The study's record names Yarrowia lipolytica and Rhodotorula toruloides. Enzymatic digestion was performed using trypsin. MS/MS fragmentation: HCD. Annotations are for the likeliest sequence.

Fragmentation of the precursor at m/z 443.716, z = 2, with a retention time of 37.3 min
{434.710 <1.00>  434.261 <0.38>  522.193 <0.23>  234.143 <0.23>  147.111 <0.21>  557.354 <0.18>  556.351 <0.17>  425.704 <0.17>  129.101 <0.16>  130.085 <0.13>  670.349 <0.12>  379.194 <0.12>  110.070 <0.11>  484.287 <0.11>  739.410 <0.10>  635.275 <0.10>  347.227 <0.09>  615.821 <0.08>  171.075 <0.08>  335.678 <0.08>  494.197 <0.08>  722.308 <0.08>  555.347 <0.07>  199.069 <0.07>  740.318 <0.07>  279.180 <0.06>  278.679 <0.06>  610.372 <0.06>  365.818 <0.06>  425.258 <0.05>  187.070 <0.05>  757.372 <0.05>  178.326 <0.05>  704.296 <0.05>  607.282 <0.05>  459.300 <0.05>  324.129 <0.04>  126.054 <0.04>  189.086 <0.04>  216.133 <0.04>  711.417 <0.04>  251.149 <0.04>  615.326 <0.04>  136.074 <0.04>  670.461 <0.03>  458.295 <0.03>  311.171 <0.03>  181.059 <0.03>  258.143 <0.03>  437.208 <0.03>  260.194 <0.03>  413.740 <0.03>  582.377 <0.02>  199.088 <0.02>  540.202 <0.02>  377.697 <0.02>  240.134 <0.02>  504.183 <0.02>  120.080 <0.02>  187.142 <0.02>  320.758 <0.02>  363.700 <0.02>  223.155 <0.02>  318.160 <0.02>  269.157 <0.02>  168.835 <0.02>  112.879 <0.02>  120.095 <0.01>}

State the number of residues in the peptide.
Number of residues: 8.

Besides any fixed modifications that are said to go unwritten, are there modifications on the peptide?
Negative.

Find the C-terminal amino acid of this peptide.
Lysine (K)

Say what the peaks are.
imm H: 110.070
y1-H2O: 129.101
y1-NH3: 130.085
y1: 147.111
int(GE): 187.070
a2: 189.086
b2-H2O: 199.069
y2-H2O: 216.133
int(HI-CO): 223.155
y2: 234.143
int(HI): 251.149
int(GEH): 324.129
y6++: 335.678
y3: 347.227
y7++: 379.194
precursor-H2O++: 434.710
y4: 484.287
b5-H2O: 522.193
b5: 540.202
b6-H2O: 635.275
y6: 670.349
b7-H2O: 722.308
b7: 740.318
y7: 757.372

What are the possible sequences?
1. ESGEHISK (0.99)

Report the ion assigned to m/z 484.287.
That's y4 at m/z 484.287, in other words the last 4 residues (HISK), charge 1+.

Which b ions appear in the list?
b5 and b7.

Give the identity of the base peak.
m/z 434.710 is labelled precursor-H2O++, which refers to the whole peptide after loss of water.